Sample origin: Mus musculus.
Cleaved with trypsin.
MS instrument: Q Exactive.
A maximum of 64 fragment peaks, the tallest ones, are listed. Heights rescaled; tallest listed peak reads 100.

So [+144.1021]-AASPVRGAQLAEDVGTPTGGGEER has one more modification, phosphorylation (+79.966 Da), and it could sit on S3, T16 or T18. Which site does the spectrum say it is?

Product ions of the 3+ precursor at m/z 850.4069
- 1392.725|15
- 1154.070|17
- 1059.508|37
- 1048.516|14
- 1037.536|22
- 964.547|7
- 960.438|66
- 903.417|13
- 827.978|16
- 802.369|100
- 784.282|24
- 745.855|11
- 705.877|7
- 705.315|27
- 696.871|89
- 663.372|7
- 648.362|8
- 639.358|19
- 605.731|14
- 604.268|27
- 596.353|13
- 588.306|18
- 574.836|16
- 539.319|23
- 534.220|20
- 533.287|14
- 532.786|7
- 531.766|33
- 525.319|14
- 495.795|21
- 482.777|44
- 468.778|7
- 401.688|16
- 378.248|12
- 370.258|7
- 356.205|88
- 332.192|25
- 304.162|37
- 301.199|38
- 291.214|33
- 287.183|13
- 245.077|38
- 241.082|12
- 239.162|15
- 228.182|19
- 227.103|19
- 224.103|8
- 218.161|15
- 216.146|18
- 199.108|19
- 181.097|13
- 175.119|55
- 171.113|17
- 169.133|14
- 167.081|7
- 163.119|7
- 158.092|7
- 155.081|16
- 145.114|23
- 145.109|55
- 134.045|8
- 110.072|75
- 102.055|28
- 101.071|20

For b9++ at 531.766, y10 at 960.438 and y11 at 1059.508, S3 gives a match and placement on T16 gives none. The evidence from y8 at 802.369, y10 at 960.438 and y11 at 1059.508 fits S3 and not T18. Modification site S3, peptide [+144.1021]-AAS[+79.9663]PVRGAQLAEDVGTPTGGGEER.

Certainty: 99%
Fragment annotation:
175.119 → y1
304.162 → y2
604.268 → y6
705.315 → y7
802.369 → y8
401.688 → y8++
903.417 → y9
960.438 → y10
1059.508 → y11
1048.516 → y21++
216.146 → b1
287.183 → b2
531.766 → b9++
588.306 → b10++
745.855 → b13++
158.092 → y1-NH3
356.205 → b3-H3PO4
964.547 → b9-H3PO4
482.777 → b9-H3PO4++
539.319 → b10-H3PO4++
574.836 → b11-H3PO4++
639.358 → b12-H3PO4++
1392.725 → b13-H3PO4
696.871 → b13-H3PO4++
171.113 → TP-CO internal
181.097 → TP-H2O internal
199.108 → TP internal
245.077 → ED internal
101.071 → immonium Q
102.055 → immonium E
145.109 → tag ion